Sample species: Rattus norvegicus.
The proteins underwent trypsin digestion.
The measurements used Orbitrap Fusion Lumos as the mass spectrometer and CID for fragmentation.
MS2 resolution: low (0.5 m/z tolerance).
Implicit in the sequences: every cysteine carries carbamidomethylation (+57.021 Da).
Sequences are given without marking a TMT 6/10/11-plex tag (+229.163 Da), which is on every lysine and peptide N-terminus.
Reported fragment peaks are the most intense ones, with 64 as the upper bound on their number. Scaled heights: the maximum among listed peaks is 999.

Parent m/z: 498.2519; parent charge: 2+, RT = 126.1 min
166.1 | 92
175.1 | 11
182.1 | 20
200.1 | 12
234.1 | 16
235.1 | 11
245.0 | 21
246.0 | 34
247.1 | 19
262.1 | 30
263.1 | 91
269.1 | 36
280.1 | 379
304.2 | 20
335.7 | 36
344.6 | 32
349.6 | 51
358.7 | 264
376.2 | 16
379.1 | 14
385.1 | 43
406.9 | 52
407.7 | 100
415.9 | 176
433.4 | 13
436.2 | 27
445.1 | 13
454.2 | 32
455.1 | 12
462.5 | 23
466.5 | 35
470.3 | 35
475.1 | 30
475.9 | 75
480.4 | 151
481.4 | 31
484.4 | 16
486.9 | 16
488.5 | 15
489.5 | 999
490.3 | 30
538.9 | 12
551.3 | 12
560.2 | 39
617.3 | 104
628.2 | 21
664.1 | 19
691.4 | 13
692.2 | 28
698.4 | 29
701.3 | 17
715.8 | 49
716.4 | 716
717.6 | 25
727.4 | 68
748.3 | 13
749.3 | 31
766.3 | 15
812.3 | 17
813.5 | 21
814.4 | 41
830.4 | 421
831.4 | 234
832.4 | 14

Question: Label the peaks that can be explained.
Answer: y1 166.1 | y2-H2O 262.1 | y2-NH3 263.1 | y2 280.1 | y4 436.2 | precursor-H2O++ 489.5 | b3 560.2 | b4 617.3 | b5-H2O 698.4 | b5 716.4 | b6 830.4 | b6 iso1 831.4

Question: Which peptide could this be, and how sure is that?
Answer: NTDGVNF
Estimated confidence: near certain, 99%

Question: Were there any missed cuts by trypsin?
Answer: Missed sites: 0.

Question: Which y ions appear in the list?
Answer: y1, y2 and y4.

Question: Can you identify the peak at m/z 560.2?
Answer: It is b3 at m/z 560.2: the first 3 residues (NTD), charge 1+.

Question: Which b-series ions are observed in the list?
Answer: b3, b4, b5 and b6.